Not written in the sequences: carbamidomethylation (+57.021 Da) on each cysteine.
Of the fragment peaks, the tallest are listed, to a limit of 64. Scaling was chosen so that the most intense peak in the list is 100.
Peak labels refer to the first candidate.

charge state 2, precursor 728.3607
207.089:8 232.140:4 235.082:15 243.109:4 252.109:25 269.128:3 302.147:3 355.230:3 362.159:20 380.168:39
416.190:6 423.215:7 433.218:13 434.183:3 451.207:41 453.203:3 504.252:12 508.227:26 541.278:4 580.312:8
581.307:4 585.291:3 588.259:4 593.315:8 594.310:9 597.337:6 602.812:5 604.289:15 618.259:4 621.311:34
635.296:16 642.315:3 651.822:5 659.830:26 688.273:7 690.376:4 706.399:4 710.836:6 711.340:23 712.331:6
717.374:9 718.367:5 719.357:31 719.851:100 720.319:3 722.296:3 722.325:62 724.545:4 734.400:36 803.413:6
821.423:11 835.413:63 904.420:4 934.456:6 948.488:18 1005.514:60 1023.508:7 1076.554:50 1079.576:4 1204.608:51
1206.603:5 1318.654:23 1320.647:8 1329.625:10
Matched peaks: 232.140 = y2 | 235.082 = b2-NH3 | 243.109 = internal NQ | 252.109 = b2 | 302.147 = y3-NH3 | 362.159 = b3-H2O | 380.168 = b3 | 416.190 = y4-NH3 | 433.218 = y4 | 434.183 = b4-NH3 | 451.207 = b4 | 504.252 = y5 | 508.227 = b5 | 593.315 = a6 | 602.812 = y12 2+ | 604.289 = b6-NH3 | 618.259 = y6-NH3 | 621.311 = b6 | 635.296 = y6 | 659.830 = y13 2+ | 706.399 = a7 | 717.374 = b7-NH3 | 719.357 = parent-H2O 2+ | 719.851 = parent-NH3 2+ | 722.325 = y7 | 734.400 = b7 | 803.413 = b8-H2O | 821.423 = b8 | 835.413 = y8 | 934.456 = b9-H2O | 948.488 = y9 | 1005.514 = y10 | 1023.508 = b10 | 1076.554 = y11 | 1204.608 = y12 | 1318.654 = y13
Possible identities:
* HNQAGLLSMANSGR 99%
Elemental formula: C58H98N22O20S
Share of listed intensity explained: 84%
Bond coverage: 11 of 13
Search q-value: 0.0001
Measured neutral mass: 1454.707 Da

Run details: Taxonomy: Adineta vaga. The sample: material: whole animal soluble protein extract. Peptides were produced with trypsin as the protease. Mass spectrometer used: timsTOF Pro.